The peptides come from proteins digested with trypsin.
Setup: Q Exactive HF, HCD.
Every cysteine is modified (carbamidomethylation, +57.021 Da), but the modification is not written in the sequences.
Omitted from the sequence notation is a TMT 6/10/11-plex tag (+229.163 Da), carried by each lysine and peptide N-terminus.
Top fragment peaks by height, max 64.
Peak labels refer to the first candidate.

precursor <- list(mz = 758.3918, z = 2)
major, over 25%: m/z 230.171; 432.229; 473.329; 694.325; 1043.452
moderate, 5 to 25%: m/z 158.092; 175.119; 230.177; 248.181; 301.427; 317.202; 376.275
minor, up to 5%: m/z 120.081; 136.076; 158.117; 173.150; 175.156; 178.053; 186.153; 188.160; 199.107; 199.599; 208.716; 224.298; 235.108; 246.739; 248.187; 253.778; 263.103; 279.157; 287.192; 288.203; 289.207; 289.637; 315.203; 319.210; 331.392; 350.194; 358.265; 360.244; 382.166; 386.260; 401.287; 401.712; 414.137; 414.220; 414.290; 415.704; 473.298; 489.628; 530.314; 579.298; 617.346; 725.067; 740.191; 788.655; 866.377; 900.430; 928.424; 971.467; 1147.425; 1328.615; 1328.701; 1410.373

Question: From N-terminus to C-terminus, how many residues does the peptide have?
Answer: Length: 9 residues.

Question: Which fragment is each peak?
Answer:
376.275 y1
473.329 y2
317.202 b1
432.229 b2
579.298 b3
694.325 b4
928.424 b6
1043.452 b7
358.265 y1-18
414.220 b2-18
289.207 a1
900.430 a6
235.108 internal-FS
263.103 internal-DF
120.081 F immonium
230.171 whole tag

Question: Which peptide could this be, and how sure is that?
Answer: SDFDFSDPK
Confidence in the match: almost certain, 99%

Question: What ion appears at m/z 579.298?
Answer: What appears at m/z 579.298 is b3, namely the first 3 residues (SDF), charge 1+.

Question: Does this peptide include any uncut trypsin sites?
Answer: It has none.

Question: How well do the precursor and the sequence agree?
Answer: The calculated m/z is 758.3902, so the error is +2.1 ppm.